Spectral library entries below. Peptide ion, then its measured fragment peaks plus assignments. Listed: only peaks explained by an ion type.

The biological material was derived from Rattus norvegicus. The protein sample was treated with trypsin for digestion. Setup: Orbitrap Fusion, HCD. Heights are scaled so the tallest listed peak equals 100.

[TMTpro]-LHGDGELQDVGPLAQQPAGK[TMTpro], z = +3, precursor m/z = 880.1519
155.0813 : 5 int. GP
183.1490 : 11 int. PL-CO
211.1439 : 6 int. PL
268.1653 : 7 int. GPL
282.1809 : 5 int. PLA
305.2142 : 12 intact tag
338.7189 : 10 y4++
339.2024 : 8 int. GPLA
392.7169 : 6 b5++
410.2395 : 6 int. PLAQ
418.2982 : 19 b1+
451.3195 : 16 y1+
457.2381 : 41 b6++
508.3409 : 29 y2+
513.7802 : 19 b7++
555.3569 : 14 b2+
577.8095 : 17 b8++
579.3781 : 15 y3+
626.3174 : 10 b9-H2O++
635.3228 : 86 b9++
676.4307 : 100 y4+
684.8572 : 12 b10++
704.3618 : 8 b11-H2O++
713.3676 : 24 b11++
727.4052 : 12 b4+
761.8942 : 9 b12++
787.4631 : 13 y5-NH3+
913.4688 : 14 b6+
1026.5536 : 8 b7+
1154.6117 : 6 b8+
1269.6389 : 18 b9+
1368.7063 : 7 b10+
Estimated probability: 99%

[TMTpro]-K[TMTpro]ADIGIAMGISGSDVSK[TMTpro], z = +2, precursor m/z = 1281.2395
305.2145 : 44 intact tag
451.3198 : 81 y1+
538.3520 : 67 y2+
637.4200 : 57 y3+
709.5209 : 12 a1+
737.5165 : 69 b1+
752.4472 : 14 y4+
808.5524 : 20 b2+
896.5002 : 15 y6+
923.5804 : 100 b3+
983.5323 : 32 y7+
1036.6639 : 13 b4+
1037.6660 : 14 b4+ isotope
1093.6849 : 25 b5+
1153.6379 : 17 y9+
1154.6411 : 18 y9+ isotope
1178.7734 : 10 a6+
1206.7701 : 24 b6+
1277.8059 : 16 b7+
1278.8097 : 19 b7+ isotope
1355.7135 : 10 y11+
Estimated probability: 99%

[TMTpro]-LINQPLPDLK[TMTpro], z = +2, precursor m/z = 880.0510
213.0868 : 5 int. PD
243.1084 : 4 int. NQ
305.2141 : 32 intact tag
326.1707 : 6 int. LPD
390.3032 : 36 a1+
418.2980 : 81 b1+
451.3194 : 40 y1+
503.3871 : 6 a2+
531.3818 : 44 b2+
564.4033 : 57 y2+
617.4296 : 5 a3+
645.4246 : 39 b3+
679.4306 : 4 y3+
745.4881 : 16 a4+
758.4711 : 3 y4-H2O+
773.4829 : 64 b4+
776.4827 : 100 y4+
870.5355 : 6 b5+
871.5397 : 8 prec-NH3++
889.5665 : 8 y5+
955.6241 : 8 a6+
966.5912 : 4 b6-NH3+
983.6191 : 29 b6+
986.6193 : 47 y6+
1097.6520 : 8 y7-NH3+
1195.6990 : 7 b8+
1228.7194 : 5 y8+
1341.8038 : 5 y9+
Estimated probability: 99%

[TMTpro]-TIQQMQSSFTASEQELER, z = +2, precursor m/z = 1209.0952
175.1187 : 40 y1+
304.1613 : 8 y2+
305.2140 : 29 intact tag
378.2670 : 10 a1+
406.2614 : 100 b1+
417.2450 : 23 y3+
491.3506 : 16 a2+
501.3343 : 11 b2-H2O+
519.3453 : 38 b2+
619.4090 : 10 a3+
647.4037 : 38 b3+
674.3455 : 27 y5+
747.4676 : 10 a4+
775.4622 : 31 b4+
890.4190 : 13 y7+
906.5024 : 17 b5+
907.5058 : 18 b5+ isotope
961.4565 : 11 y8+
1034.5598 : 12 b6+
1062.5050 : 10 y9+
1063.5073 : 11 y9+ isotope
1200.5956 : 11 prec-NH3++
1383.6383 : 11 y12+
1384.6371 : 17 y12+ isotope
Estimated probability: 99%